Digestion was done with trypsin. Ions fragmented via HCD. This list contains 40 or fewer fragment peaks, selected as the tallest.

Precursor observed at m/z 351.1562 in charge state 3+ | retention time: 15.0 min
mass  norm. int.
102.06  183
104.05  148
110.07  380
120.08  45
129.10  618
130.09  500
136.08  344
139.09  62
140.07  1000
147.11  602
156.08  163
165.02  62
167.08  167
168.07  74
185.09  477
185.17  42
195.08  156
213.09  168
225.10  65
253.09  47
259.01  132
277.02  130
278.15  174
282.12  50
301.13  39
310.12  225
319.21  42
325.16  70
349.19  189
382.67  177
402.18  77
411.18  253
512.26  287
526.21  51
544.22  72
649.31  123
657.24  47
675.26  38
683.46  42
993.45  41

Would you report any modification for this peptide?
Yes. To report: deamidation on N4.

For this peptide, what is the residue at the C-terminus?
K, lysine.

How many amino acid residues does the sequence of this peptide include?
9 residues in total.

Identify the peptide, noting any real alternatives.
ETGN[Deamidated]HYAMK
ID confidence: 99%
Alternatives: none close

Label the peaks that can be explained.
  147.11 y1+
  278.15 y2+
  349.19 y3+
  512.26 y4+
  649.31 y5+
  325.16 y5++
  382.67 y6++
  411.18 y7++
  129.10 y1-H2O+
  130.09 y1-NH3+
  213.09 b2-H2O+
  102.06 a1+
  225.10 int N[Deamidated]H-CO
  253.09 int N[Deamidated]H
  301.13 int HY
  310.12 int GN[Deamidated]H
  104.05 immonium M
  110.07 immonium H
  136.08 immonium Y

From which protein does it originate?
cAMP-dependent protein kinase catalytic subunit alpha (PRKACA, P17612), residues 65 to 73.

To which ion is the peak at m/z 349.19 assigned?
The identity of the m/z 349.19 peak is y3+: the last 3 residues (AMK), charge 1+.

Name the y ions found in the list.
y1, y2, y3, y4, y5, y6 and y7.

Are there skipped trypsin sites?
No missed cleavages.